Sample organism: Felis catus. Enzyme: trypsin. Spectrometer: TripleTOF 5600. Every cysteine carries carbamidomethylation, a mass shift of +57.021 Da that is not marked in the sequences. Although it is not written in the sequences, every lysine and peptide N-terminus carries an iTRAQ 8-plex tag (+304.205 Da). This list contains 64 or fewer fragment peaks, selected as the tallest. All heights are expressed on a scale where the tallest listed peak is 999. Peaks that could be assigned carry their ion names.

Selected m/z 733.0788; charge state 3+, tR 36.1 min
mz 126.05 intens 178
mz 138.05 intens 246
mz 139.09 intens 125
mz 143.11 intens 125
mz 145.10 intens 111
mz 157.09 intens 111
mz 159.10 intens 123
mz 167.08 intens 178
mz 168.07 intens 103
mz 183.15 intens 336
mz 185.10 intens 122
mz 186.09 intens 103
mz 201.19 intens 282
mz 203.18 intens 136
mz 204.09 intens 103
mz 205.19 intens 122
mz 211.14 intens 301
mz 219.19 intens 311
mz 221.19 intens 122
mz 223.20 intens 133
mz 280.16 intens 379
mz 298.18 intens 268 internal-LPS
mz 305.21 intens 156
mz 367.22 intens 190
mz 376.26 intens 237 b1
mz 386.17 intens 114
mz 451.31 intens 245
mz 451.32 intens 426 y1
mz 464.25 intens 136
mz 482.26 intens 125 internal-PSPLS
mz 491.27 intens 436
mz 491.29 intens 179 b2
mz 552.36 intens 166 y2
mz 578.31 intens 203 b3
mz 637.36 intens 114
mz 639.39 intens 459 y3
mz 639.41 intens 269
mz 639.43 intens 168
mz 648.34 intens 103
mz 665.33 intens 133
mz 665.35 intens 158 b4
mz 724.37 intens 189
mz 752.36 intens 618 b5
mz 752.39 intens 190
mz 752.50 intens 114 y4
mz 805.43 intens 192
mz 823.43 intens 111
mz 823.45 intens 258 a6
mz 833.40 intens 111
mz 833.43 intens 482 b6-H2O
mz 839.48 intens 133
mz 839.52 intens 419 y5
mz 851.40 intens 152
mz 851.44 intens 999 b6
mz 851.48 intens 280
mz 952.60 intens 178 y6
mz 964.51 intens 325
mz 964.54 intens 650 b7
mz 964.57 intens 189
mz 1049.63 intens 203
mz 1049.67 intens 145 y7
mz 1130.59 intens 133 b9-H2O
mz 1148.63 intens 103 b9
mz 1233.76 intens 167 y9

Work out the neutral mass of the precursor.
Take the m/z, subtract 1.00728, multiply what remains by 3, and you get 2196.215 Da.

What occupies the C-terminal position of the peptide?
Lysine (K)

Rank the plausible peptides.
ADSSSVLPSPLSISTK (0.90)

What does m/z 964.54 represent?
m/z 964.54 is identified as b7, representing the first 7 residues (ADSSSVL), charge 1+.

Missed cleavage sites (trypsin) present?
There are none.